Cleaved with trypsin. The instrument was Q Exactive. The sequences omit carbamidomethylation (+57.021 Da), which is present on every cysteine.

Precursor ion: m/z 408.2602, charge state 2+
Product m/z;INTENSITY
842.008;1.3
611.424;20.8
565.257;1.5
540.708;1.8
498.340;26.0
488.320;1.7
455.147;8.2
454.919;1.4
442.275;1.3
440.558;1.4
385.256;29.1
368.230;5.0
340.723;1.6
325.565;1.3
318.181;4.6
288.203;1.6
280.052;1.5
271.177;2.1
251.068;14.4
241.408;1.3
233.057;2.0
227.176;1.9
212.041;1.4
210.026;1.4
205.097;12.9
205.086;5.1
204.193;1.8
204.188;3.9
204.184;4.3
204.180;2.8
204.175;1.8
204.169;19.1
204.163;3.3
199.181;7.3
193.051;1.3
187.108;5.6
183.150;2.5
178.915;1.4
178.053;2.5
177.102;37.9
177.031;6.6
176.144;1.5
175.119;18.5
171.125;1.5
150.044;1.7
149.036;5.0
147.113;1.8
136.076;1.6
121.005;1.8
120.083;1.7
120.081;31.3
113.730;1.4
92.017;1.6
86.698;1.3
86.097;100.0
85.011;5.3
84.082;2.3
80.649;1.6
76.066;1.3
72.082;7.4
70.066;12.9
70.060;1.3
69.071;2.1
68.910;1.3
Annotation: 175.12 (y1 +R), 288.20 (y2 +I), 385.26 (y3 +P), 498.34 (y4 +L), 611.42 (y5 +I), 205.10 (b2 +GF), 318.18 (b3 +I), 271.18 (y2-NH3), 368.23 (y3-NH3), 177.10 (a2), 199.18 (internal IL-CO), 227.18 (internal IL), 70.07 (imm. P), 86.10 (imm. L/I), 120.08 (imm. F)
Best candidate: GFILPIR, less likely; alternatively GFLLPIR, less likely; alternatively GFLLPLR, less likely
The I/L forms fit the peaks equally well.
Measured neutral mass: 814.506 Da